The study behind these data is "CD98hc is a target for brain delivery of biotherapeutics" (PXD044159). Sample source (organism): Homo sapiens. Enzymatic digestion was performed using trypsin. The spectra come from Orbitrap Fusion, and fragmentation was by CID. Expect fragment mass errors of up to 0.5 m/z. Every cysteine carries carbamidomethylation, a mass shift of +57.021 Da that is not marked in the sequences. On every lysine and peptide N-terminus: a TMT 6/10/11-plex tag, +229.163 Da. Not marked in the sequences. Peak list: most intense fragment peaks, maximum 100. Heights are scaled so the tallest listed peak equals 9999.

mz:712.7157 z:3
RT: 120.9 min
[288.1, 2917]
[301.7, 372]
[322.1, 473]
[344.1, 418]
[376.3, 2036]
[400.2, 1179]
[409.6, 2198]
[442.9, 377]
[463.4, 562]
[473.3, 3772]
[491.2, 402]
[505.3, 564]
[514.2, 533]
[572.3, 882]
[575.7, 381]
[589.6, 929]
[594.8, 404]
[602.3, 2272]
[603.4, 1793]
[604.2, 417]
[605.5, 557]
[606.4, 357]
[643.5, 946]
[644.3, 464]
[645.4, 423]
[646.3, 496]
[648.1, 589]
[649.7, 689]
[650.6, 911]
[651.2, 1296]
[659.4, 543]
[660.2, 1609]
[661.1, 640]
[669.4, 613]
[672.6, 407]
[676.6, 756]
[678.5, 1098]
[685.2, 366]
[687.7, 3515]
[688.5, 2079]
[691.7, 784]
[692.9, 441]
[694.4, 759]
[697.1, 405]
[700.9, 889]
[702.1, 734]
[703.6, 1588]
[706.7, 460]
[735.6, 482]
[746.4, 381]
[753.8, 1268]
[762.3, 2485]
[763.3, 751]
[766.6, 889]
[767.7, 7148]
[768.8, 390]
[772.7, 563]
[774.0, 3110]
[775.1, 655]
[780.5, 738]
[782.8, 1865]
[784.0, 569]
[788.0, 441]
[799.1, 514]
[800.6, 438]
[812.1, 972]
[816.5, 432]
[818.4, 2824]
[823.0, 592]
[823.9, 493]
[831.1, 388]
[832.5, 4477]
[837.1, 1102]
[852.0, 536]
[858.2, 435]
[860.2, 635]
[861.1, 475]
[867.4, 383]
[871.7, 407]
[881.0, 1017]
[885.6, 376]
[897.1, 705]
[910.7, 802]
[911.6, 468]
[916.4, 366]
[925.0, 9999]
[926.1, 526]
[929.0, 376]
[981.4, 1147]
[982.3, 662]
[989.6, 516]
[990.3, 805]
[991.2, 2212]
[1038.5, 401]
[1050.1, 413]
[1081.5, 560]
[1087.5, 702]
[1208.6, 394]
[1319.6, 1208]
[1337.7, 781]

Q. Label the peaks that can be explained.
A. 288.1 (y(2) +LR), 514.2 (y(4) +PE), 687.7 (y(11) 2+), 774.0 (y(13) 2+ +GD), 344.1 (b(1) +N), 491.2 (b(2) +F), 762.3 (b(5) +VGD), 1038.5 (b(7) +YL), 1208.6 (b(9) +GL), 1337.7 (b(10) +E), 812.1 (b(12) 2+ +ER), 925.0 (b(14) 2+ +PE), 981.4 (b(15) 2+ +L), 473.3 (b(2)-H2O), 572.3 (b(3)-H2O), 1319.6 (b(10)-H2O), 660.2 (b(10)-H2O 2+), 400.2 (y(6) 2+ or y(3)-NH3), 763.3 (b(5) isotope)

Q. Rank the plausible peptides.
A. NFVGDYLGLEERPELR
Confidence in the match: 0.99
Not ruled out: none close

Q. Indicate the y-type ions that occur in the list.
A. y2, y4, y11 and y13.

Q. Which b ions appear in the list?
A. b1, b2, b5, b7, b9, b10, b12, b14 and b15.